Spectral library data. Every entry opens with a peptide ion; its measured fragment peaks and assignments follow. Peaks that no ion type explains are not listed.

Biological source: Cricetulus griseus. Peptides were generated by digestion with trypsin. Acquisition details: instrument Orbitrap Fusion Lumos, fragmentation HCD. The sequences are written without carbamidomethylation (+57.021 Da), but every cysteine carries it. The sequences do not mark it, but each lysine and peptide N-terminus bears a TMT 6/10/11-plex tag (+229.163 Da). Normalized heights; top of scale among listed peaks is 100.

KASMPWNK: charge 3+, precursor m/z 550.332
230.1700 = 100 cleaved tag
373.2527 = 89 b3 2+
773.4501 = 77 y4
376.2761 = 62 y1
490.3191 = 57 y2
438.7720 = 44 b4 2+
676.3974 = 38 y3
745.4966 = 25 b3
876.5367 = 25 b4
848.5411 = 22 a4
329.7363 = 20 b2 2+
587.4279 = 13 b1
256.1442 = 12 int. PW-CO
904.4897 = 11 y5
1062.5579 = 10 y7
294.2177 = 10 b1 2+
284.1393 = 9 int. PW
Estimated probability: 99%

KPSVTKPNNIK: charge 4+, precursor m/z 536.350
230.1703 = 100 cleaved tag
814.5007 = 72 y5
778.4839 = 70 y10 2+
294.2180 = 40 b1 2+
376.2766 = 35 y1
587.4293 = 23 b1
603.4041 = 16 y3
532.0953 = 14 parent-NH3 4+
552.0140 = 14 b9 3+
742.4674 = 13 int. PSVTK
717.4467 = 13 y4
664.9489 = 13 b6 2+
636.9072 = 12 y7 2+
586.3833 = 12 y6 2+
489.3607 = 12 y2
443.6346 = 10 b6 3+
435.7944 = 10 b4 2+
386.2609 = 10 b3 2+
Estimated probability: 99%